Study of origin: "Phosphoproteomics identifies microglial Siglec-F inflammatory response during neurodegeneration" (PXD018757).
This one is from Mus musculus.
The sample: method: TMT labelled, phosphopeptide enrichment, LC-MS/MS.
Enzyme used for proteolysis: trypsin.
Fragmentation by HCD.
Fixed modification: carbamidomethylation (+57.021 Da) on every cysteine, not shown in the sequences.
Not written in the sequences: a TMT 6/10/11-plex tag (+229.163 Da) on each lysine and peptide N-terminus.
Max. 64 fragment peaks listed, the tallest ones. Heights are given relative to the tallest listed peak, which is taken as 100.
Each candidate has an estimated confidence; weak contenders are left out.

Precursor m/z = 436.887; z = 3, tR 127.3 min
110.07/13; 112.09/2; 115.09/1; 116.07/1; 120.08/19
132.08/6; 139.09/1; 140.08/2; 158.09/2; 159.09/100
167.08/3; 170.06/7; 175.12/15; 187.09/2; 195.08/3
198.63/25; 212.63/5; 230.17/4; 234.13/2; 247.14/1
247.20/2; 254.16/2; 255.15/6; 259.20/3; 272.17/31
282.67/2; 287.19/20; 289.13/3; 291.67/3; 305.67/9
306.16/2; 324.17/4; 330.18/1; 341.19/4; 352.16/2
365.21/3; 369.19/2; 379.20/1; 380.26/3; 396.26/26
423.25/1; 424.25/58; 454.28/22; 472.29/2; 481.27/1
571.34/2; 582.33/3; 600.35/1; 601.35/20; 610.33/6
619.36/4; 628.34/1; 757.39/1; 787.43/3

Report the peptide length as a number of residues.
Length: 8 residues.

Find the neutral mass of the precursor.
Take the m/z, subtract 1.00728, multiply what remains by 3, and you get 1307.639 Da.

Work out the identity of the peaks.
* 175.12 = y1
* 272.17 = y2
* 287.19 = b1
* 424.25 = b2
* 212.63 = b2++
* 610.33 = b3
* 305.67 = b3++
* 757.39 = b4
* 379.20 = b4++
* 158.09 = y1-NH3
* 254.16 = y2-H2O
* 255.15 = y2-NH3
* 341.19 = y3-H3PO4
* 454.28 = y4-H3PO4
* 601.35 = y5-H3PO4
* 787.43 = y6-H3PO4
* 259.20 = a1
* 396.26 = a2
* 582.33 = a3
* 110.07 = imm. H
* 112.09 = imm. R-NH3
* 120.08 = imm. F
* 159.09 = imm. W
* 230.17 = cleaved tag

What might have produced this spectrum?
- GHWFLS[+79.9663]PR (confidence 0.99)

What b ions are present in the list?
b1, b2, b3 and b4.

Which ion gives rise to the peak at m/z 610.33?
m/z 610.33 is labelled b3, which refers to the first 3 residues (GHW), charge 1+.

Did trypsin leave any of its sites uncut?
None.

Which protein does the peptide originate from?
Phytanoyl-CoA hydroxylase-interacting protein (Phyhip, Q8K0S0), residues 74 to 81 (other genes whose proteins hold it: 1).